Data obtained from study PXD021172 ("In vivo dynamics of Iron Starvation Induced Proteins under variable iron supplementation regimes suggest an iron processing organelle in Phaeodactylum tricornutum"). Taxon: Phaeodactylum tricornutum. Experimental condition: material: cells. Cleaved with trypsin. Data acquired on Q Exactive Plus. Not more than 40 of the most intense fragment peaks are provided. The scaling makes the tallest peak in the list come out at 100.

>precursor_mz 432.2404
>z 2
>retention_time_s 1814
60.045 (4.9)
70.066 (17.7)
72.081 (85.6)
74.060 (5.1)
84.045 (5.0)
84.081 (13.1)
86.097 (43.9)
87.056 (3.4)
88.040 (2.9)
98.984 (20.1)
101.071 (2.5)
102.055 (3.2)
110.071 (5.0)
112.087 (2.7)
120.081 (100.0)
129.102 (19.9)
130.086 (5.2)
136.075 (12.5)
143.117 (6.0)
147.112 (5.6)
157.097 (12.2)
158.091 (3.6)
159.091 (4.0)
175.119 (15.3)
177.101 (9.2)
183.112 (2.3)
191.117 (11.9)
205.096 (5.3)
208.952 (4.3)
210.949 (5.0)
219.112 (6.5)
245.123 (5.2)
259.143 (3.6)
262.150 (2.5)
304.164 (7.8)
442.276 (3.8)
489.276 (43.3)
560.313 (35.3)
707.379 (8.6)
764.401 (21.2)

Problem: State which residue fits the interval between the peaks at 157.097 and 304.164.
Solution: Here the gap is 147.067, a match for phenylalanine (F) with its residue mass of 147.068.

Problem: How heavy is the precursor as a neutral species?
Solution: 862.466 Da. Working: subtract the proton mass 1.00728 from the m/z, then multiply by 2.

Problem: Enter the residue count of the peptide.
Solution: A total of 9 residues.

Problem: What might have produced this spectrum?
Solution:
#1 VGFAGGLSR (confidence 0.99)

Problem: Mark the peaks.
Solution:
mz,ion
60.05,imm. S
72.08,imm. V
86.10,imm. L/I
112.09,imm. R-NH3
120.08,imm. F
129.10,a2
157.10,b2
158.09,y1-NH3
175.12,y1
177.10,internal GF-CO
191.12,internal FA-CO
205.10,internal GF
219.11,internal FA
245.12,y2-NH3
262.15,y2
304.16,b3
489.28,y5
560.31,y6
707.38,y7
764.40,y8

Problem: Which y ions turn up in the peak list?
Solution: y1, y2, y5, y6, y7 and y8.

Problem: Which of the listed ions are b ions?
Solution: b2 and b3.

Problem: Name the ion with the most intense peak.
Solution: m/z 120.081 is due to imm. F, that is, the immonium ion of phenylalanine.